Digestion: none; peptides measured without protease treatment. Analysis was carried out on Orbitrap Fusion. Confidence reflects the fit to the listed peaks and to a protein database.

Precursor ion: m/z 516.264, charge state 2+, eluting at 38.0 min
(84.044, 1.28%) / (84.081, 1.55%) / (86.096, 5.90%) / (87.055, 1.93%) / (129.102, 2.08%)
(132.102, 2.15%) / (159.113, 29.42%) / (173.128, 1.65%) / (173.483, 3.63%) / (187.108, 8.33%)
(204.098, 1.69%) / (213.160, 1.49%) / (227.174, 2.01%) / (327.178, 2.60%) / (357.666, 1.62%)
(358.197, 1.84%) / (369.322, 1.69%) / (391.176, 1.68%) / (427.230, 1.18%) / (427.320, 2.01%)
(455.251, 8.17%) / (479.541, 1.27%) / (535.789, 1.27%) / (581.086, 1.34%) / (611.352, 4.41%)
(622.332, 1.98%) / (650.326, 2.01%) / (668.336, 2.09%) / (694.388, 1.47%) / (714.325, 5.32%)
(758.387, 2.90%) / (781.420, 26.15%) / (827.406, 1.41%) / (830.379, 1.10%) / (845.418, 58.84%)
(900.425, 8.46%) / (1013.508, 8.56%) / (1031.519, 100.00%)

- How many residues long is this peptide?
  Residues: 9.

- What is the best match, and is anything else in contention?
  {"SVSM(ox)RPPEI": "very high, 99%"}

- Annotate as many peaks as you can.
  84.04: E-H2O immonium, 86.10: L/I immonium, 132.10: y_1, 159.11: a_2, 187.11: b_2, 358.20: y_3, 391.18: SM(ox)R internal, 455.25: y_4, 611.35: y_5, 694.39: y_6-CH4SO, 758.39: y_6, 781.42: y_7-CH4SO, 827.41: y_7-H2O, 845.42: y_7, 900.43: b_8, 1031.52: precursor

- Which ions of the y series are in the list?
  y1, y3, y4, y5, y6 and y7.

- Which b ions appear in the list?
  b2 and b8.

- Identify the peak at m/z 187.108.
  The annotation at m/z 187.108 is b_2, which stands for the first 2 residues (SV), charge 1+.

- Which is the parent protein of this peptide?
  Apoptosis-stimulating of p53 protein 2 (TP53BP2, Q13625), residues 886 to 894.